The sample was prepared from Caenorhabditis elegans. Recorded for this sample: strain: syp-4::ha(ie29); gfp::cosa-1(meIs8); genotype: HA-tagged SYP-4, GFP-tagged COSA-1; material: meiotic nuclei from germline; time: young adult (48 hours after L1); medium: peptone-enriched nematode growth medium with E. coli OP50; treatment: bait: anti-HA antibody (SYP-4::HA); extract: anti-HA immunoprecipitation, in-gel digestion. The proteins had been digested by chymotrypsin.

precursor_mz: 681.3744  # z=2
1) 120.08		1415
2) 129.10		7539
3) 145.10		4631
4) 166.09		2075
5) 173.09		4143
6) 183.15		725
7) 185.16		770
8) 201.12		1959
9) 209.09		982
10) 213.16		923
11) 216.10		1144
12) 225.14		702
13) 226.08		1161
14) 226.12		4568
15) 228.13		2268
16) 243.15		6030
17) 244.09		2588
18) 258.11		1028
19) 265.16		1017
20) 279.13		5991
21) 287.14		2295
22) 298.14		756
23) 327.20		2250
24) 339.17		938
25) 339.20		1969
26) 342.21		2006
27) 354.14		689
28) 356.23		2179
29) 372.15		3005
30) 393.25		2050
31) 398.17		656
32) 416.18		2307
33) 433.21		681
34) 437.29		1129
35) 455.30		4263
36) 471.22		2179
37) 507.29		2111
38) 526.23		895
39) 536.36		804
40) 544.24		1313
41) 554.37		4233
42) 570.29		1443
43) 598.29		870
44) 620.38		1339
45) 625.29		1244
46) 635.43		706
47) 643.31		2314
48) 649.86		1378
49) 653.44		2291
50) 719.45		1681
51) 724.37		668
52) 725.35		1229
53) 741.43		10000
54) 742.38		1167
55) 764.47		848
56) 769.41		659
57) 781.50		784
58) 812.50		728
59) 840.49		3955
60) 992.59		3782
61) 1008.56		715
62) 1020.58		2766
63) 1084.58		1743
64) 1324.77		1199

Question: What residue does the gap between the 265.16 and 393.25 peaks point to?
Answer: The match is lysine (K): gap 128.09, residue mass 128.09.

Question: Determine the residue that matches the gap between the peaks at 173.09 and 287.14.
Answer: Between the peaks lies a gap of 114.05, matching asparagine (N), for which the residue mass is 114.04.

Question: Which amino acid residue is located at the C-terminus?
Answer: F, that is, phenylalanine.

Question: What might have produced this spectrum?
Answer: TANEQVVINKVF - very strong, 99%

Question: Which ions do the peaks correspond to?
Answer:
- F immonium, 120.08
- a2, 145.10
- y1, 166.09
- b2, 173.09
- y2, 265.16
- b3, 287.14
- QVV internal, 327.20
- NKV internal, 342.21
- NEQ-H2O internal, 354.14
- INK internal, 356.23
- NEQ internal, 372.15
- y3, 393.25
- b4-H2O, 398.17
- b4, 416.18
- VINK internal, 455.30
- NEQV internal, 471.22
- y4, 507.29
- b5-H2O, 526.23
- b5, 544.24
- y5, 620.38
- b6-H2O, 625.29
- b6, 643.31
- y6, 719.45
- b7-H2O, 724.37
- b7-NH3, 725.35
- b7, 742.38

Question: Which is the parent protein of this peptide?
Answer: Ribonuclease P protein subunit p30 (CELE_H35B03.2, V6CJB4), residues 145 to 156.

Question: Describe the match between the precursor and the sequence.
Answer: That is an error of -0.6 ppm, since the calculated m/z is 681.3748.

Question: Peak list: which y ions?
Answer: y1, y2, y3, y4, y5 and y6.